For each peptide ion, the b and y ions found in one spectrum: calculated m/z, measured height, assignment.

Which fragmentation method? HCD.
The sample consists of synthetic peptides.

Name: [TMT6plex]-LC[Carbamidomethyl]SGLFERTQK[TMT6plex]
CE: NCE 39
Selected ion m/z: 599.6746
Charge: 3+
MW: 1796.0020
#mz	rel. int.	assignment
343.254	60	b(1)
376.276	90	y(1)
381.245	53	y(4)^2+
445.766	8	y(5)^2+
503.285	25	b(2)
504.334	49	y(2)
519.301	6	y(6)^2+
575.843	4	y(7)^2+
590.317	21	b(3)
596.821	26	b(8)^2+
604.353	20	y(8)^2+
605.382	79	y(3)
647.338	100	b(4)
647.869	29	y(9)^2+
711.374	10	b(10)^2+
727.885	69	y(10)^2+
760.422	88	b(5)
907.491	30	b(6)
1036.533	19	b(7)
1207.700	5	y(8)

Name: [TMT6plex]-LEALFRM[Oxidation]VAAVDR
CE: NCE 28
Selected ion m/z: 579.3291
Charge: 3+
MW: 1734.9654
#mz	rel. int.	assignment
175.119	100	y(1)
290.146	3	y(2)
343.254	9	b(1)
389.214	2	y(3)
460.251	10	y(4)
472.297	20	b(2)
480.297	24	b(6)^2+
531.289	26	y(5)
543.334	17	b(3)
553.815	3	b(7)^2+
603.349	3	b(8)^2+
630.357	17	y(6)
632.845	9	y(11)^2+
638.868	6	b(9)^2+
656.418	26	b(4)
674.386	19	b(10)^2+
697.366	5	y(12)^2+
723.921	8	b(11)^2+
777.392	8	y(7)
781.434	61	b(12)^2+
803.486	8	b(5)

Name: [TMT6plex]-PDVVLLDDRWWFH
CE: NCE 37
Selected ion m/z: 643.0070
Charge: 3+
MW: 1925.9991
#mz	rel. int.	assignment
156.077	100	y(1)
303.145	11	y(2)
442.250	16	b(2)
473.720	13	y(6)^2+
541.318	24	b(3)
626.859	21	b(9)^2+
640.387	24	b(4)
719.898	7	b(10)^2+
753.471	13	b(5)
812.938	15	b(11)^2+
866.555	4	b(6)
886.472	20	b(12)^2+
946.432	5	y(6)
981.582	16	b(7)
1061.459	5	y(7)
1096.609	4	b(8)
1174.543	3	y(8)

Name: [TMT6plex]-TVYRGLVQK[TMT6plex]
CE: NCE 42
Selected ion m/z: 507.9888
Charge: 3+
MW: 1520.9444
#mz	rel. int.	assignment
252.671	3	y(2)^2+
302.205	2	y(3)^2+
331.218	40	b(1)
375.229	21	b(4)^2+
376.276	90	y(1)
403.740	7	b(5)^2+
430.286	60	b(2)
460.282	8	b(6)^2+
465.308	3	y(6)^2+
504.334	100	y(2)
509.816	9	b(7)^2+
546.840	8	y(7)^2+
573.845	13	b(8)^2+
593.350	25	b(3)
596.374	13	y(8)^2+
603.403	45	y(3)
716.487	7	y(4)
749.451	2	b(4)
773.508	29	y(5)
919.556	3	b(6)
1018.625	3	b(7)
1146.683	2	b(8)

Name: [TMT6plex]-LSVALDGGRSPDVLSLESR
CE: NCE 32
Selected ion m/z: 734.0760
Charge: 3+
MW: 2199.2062
#mz	rel. int.	assignment
175.119	26	y(1)
262.151	57	y(2)
343.254	34	b(1)
391.194	4	y(3)
430.286	18	b(2)
504.278	3	y(4)
508.275	2	y(9)^2+
529.355	15	b(3)
549.827	18	b(9)^2+
591.310	13	y(5)
593.343	5	b(10)^2+
600.392	32	b(4)
686.863	100	y(13)^2+
699.383	43	b(12)^2+
704.394	15	y(6)
713.476	13	b(5)
744.376	4	y(14)^2+
748.917	16	b(13)^2+
803.462	43	y(7)
805.459	12	b(14)^2+
828.503	53	b(6)
836.437	5	y(16)^2+
848.975	17	b(15)^2+
885.524	3	b(7)
885.971	4	y(17)^2+
905.517	5	b(16)^2+
918.489	6	y(8)
929.487	14	y(18)^2+
942.546	3	b(8)
970.039	16	b(17)^2+
1013.555	7	b(18)^2+
1015.542	28	y(9)
1102.574	19	y(10)

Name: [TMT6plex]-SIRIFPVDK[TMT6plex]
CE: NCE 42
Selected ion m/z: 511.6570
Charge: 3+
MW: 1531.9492
#mz	rel. int.	assignment
293.697	54	b(3)^2+
317.202	25	b(1)
344.216	12	y(4)^2+
376.276	100	y(1)
423.774	10	b(5)^2+
430.286	31	b(2)
472.300	10	b(6)^2+
491.303	58	y(2)
521.834	6	b(7)^2+
579.348	28	b(8)^2+
586.387	6	b(3)
590.371	32	y(3)
687.424	56	y(4)
834.492	8	y(5)
846.540	2	b(5)
947.576	3	y(6)

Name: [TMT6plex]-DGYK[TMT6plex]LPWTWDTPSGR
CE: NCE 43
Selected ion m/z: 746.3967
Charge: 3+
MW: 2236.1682
#mz	rel. int.	assignment
175.119	42	y(1)
232.140	9	y(2)
259.140	13	y(5)^2+
319.172	5	y(3)
345.197	38	b(1)
402.219	21	b(2)
416.225	38	y(4)
461.774	54	b(4)^2+
517.273	100	y(5)
565.282	22	b(3)
566.842	5	b(6)^2+
632.300	8	y(6)
659.882	5	b(7)^2+
710.405	4	b(8)^2+
818.379	6	y(7)
860.959	2	b(10)^2+
919.427	7	y(8)
922.540	5	b(4)
1035.624	3	b(5)
1105.506	2	y(9)
1202.559	9	y(10)

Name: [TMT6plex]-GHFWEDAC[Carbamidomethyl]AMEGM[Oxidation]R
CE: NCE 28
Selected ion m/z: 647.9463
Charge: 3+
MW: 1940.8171
#mz	rel. int.	assignment
175.119	5	y(1)
212.629	2	b(2)^2+
286.163	7	b(3)^2+
287.192	2	b(1)
320.133	2	y(5)^2+
379.203	32	b(4)^2+
424.251	34	b(2)
435.667	7	y(7)^2+
443.724	49	b(5)^2+
471.186	2	y(8)^2+
501.238	100	b(6)^2+
508.218	16	y(4)
536.756	51	b(7)^2+
616.771	18	b(8)^2+
639.259	28	y(5)
652.290	13	b(9)^2+
686.260	2	y(11)^2+
710.296	27	y(6)
717.810	1	b(10)^2+
757.398	8	b(4)
782.332	2	b(11)^2+
870.327	18	y(7)
886.441	4	b(5)
941.364	9	y(8)
1001.468	5	b(6)
1056.391	11	y(9)
1072.505	6	b(7)
1185.433	7	y(10)
1371.513	1	y(11)